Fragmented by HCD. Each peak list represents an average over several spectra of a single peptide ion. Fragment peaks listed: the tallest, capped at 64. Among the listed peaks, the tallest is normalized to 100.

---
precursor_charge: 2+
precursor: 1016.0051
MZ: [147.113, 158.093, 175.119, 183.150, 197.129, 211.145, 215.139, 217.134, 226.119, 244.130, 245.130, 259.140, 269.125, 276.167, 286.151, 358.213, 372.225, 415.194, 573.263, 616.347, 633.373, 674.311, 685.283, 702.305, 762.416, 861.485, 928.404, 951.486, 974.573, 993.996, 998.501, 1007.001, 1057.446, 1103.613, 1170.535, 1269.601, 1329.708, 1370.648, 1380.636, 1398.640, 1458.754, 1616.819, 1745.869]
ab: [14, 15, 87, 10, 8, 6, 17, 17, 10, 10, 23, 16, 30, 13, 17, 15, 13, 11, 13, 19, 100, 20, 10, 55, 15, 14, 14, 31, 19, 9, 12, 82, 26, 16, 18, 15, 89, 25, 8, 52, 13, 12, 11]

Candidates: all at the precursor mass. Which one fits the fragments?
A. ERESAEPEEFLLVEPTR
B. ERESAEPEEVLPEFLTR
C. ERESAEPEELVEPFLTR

ERESAEPEELVEPFLTR, option C.

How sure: 99%
Assignments:
| m/z | ion |
|---|---|
| 158.09 | y1-NH3 |
| 175.12 | y1 |
| 197.13 | LT-H2O internal |
| 215.14 | LT internal |
| 217.13 | PF-CO internal |
| 245.13 | PF internal |
| 259.14 | y2-NH3 |
| 269.13 | b2-NH3 |
| 276.17 | y2 |
| 286.15 | b2 |
| 358.21 | PFL internal |
| 372.23 | y3-NH3 |
| 415.19 | b3 |
| 573.26 | b5 |
| 616.35 | y5-NH3 |
| 633.37 | y5 |
| 674.31 | a6 |
| 685.28 | b6-NH3 |
| 702.31 | b6 |
| 762.42 | y6 |
| 861.49 | y7 |
| 928.40 | b8 |
| 951.49 | y16++ |
| 974.57 | y8 |
| 1007.00 | precursor-H2O++ |
| 1057.45 | b9 |
| 1103.61 | y9 |
| 1170.54 | b10 |
| 1269.60 | b11 |
| 1329.71 | y11 |
| 1370.65 | a12 |
| 1380.64 | b12-H2O |
| 1398.64 | b12 |
| 1458.75 | y12 |
| 1616.82 | y14 |
| 1745.87 | y15 |